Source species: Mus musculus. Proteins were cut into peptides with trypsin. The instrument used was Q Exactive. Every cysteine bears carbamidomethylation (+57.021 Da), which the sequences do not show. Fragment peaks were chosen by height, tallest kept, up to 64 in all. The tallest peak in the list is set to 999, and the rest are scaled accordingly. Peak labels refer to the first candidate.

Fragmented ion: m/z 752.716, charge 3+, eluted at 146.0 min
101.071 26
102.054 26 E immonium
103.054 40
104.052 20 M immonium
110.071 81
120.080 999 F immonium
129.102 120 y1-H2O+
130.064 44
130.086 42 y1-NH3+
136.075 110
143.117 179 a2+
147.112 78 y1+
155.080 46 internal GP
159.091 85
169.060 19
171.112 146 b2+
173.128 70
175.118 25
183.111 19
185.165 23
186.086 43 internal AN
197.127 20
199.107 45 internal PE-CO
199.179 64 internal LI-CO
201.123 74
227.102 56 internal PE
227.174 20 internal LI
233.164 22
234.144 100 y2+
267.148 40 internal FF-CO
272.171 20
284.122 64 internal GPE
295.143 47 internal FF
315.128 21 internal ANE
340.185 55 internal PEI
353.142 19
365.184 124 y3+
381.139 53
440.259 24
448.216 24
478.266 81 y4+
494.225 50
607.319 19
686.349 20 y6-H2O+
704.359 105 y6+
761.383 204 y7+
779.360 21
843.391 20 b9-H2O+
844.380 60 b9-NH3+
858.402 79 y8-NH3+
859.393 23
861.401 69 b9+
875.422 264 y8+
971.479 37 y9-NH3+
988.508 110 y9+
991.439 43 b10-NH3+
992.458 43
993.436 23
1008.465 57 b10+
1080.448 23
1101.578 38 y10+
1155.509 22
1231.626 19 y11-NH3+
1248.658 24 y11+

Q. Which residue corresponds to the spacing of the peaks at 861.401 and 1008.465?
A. It works out to 147.064, which fits phenylalanine (F) (residue mass 147.068).

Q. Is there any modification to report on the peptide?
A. Negative.

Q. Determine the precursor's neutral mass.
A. Computed: 2255.126 Da. Method: (m/z − 1.00728) × 3.

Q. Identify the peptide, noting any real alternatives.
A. AVANETGAFFFLINGPEIMSK 99%

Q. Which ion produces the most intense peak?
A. That's F immonium at m/z 120.080, in other words the immonium ion of phenylalanine.

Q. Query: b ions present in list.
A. b2, b9 and b10.